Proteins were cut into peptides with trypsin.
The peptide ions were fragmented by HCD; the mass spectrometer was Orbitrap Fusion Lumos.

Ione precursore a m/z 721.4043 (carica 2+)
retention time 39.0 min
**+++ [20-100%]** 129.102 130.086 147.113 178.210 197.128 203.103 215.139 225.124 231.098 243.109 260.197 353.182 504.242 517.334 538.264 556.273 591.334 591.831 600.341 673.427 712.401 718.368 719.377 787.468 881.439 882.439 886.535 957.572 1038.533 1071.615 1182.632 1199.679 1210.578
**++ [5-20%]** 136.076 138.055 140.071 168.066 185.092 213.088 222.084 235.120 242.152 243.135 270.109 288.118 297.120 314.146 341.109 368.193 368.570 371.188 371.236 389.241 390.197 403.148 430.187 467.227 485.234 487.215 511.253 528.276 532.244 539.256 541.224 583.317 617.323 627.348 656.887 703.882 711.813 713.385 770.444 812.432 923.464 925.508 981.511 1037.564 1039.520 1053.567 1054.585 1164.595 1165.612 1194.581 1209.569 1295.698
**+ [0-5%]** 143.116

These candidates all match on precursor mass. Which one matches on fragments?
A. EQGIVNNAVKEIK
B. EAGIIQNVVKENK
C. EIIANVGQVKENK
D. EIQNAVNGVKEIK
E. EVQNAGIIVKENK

D.

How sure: very strong
Assignments:
y1-18: 129.102
y1-17: 130.086
y1: 147.113
a2: 215.139
b2-18: 225.124
int IQ: 242.152
int QN: 243.109
b2: 243.135
y2: 260.197
int QNA: 314.146
b3-18: 353.182
b3: 371.188
y3: 389.241
b4-18: 467.227
b4: 485.234
y4: 517.334
a5: 528.276
b5-18: 538.264
b5: 556.273
y11-18(2+): 591.334
y11-17(2+): 591.831
y11(2+): 600.341
y12(2+): 656.887
y6: 673.427
p-18(2+): 712.401
y7-17: 770.444
y7: 787.468
y8: 886.535
y9: 957.572
b10: 1053.567
y10-17: 1054.585
y10: 1071.615
b11-18: 1164.595
y11: 1199.679
b12: 1295.698
Probably co-isolated: TEGDGVYTLNNEK, charge 2, m/z 720.34; its peaks: b2 231.098, b3 288.118, y3 390.197, b4 403.148, y4 504.242, y5 617.323, y7 881.439, y11 1209.569